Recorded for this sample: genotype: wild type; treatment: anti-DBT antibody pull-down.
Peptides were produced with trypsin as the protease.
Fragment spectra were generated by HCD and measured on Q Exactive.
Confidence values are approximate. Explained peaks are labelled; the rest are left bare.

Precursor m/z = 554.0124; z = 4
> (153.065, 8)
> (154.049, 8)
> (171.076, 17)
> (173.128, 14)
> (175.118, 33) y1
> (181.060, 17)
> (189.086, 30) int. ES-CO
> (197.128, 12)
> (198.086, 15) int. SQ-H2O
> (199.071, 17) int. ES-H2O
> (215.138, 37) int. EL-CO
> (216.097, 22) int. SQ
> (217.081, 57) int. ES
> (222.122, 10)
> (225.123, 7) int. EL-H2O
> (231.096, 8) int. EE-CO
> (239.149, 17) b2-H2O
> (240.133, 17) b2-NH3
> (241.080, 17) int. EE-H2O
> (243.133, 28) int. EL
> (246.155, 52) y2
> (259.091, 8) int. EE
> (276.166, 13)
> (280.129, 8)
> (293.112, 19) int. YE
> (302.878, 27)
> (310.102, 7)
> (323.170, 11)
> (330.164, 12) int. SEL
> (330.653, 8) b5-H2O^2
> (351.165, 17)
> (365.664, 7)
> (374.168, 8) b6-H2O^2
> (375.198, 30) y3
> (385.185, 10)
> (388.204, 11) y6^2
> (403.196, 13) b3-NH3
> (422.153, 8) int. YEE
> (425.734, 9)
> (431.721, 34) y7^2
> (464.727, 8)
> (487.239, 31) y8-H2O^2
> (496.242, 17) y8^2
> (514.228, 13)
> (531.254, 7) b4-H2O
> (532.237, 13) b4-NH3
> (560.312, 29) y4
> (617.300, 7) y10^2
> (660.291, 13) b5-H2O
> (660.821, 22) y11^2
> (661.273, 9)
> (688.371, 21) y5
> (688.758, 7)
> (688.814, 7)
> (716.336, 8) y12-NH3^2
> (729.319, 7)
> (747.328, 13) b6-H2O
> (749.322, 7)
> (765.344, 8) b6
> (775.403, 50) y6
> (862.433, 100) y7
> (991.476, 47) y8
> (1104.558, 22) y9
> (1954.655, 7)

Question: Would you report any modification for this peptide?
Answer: Yes. What should be reported: carbamidomethylation on K15.

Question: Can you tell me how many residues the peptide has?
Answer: Its length is 18 residues.

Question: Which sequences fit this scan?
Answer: QKYEESQSELESSQK(cam)EAR
Probability: 90%

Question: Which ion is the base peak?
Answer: Assignment for m/z 862.433: y7, i.e. the last 7 residues (SSQKEAR), charge 1+.